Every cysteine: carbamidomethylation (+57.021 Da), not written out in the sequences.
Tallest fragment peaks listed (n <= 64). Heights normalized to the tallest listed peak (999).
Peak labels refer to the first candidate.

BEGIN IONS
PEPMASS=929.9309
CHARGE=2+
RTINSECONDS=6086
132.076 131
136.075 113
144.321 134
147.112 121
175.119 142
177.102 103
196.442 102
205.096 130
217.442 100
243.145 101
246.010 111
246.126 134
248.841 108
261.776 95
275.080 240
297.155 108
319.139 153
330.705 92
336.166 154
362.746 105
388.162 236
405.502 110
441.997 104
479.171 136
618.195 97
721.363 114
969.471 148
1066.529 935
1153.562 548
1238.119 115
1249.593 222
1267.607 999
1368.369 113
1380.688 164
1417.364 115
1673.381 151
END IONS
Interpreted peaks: y1 +R (175.119); y6 (721.363); y8 +TF (969.471); y9 +P (1066.529); y10 +S (1153.562); y11 +N (1267.607); y12 +I (1380.688); b2 +GF (205.096); b3 +N (319.139); b4 +C (479.171); y11-H2O (1249.593); a2 (177.102); internal-NC (275.080); internal-NCI (388.162)
Possible sequences:
  GFNCINSPTFAEQFAR (99%)
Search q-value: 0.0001
Source protein: SKI2 subunit of superkiller complex (SKIC2, A0A671WY58)
Residues: 1031-1046

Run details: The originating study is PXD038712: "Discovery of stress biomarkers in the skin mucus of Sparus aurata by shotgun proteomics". Sample from Sparus aurata. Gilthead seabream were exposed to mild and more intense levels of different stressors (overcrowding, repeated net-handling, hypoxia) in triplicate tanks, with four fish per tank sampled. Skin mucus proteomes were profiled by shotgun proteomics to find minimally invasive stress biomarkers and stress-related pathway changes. The sample: material: skin mucus; treatment: hypoxia. Cleaved with trypsin. Mass spectrometer used: Q Exactive.